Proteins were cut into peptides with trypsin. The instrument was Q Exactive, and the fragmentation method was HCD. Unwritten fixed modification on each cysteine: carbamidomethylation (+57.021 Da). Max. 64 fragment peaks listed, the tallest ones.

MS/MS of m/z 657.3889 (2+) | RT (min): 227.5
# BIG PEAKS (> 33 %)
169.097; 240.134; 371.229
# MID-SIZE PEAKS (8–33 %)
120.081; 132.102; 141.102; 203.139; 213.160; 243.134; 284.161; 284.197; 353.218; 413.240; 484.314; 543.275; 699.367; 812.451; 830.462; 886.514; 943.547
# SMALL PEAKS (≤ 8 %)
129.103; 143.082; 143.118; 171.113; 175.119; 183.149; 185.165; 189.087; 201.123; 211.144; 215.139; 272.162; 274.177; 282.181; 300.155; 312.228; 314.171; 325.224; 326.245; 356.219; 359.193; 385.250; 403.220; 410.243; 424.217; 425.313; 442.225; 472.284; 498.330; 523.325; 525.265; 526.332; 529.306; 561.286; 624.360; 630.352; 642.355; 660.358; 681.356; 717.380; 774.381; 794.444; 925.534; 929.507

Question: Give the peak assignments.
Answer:
m/z 132.10: y1 +L
m/z 203.14: y2 +A
m/z 274.18: y3 +A
m/z 371.23: y4 +P
m/z 484.31: y5 +L
m/z 189.09: b2 +TS
m/z 403.22: b4 +IT
m/z 561.29: b6 +SA
m/z 660.36: b7 +V
m/z 717.38: b8 +G
m/z 830.46: b9 +L
m/z 943.55: b10 +L
m/z 353.22: y4-H2O
m/z 284.16: b3-H2O
m/z 543.28: b6-H2O
m/z 699.37: b8-H2O
m/z 812.45: b9-H2O
m/z 925.53: b10-H2O
m/z 141.10: int. PA-CO
m/z 143.08: int. AA
m/z 143.12: int. AV-CO
m/z 169.10: int. PA
m/z 171.11: int. AV
m/z 183.15: int. LP-CO
m/z 201.12: int. SI
m/z 211.14: int. LP
m/z 215.14: int. IT
m/z 240.13: int. PAA
m/z 282.18: int. LPA
m/z 284.20: int. GLL
m/z 359.19: int. TSAV

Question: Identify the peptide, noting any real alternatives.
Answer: {"TSITSAVGLLPAAL": "99%"}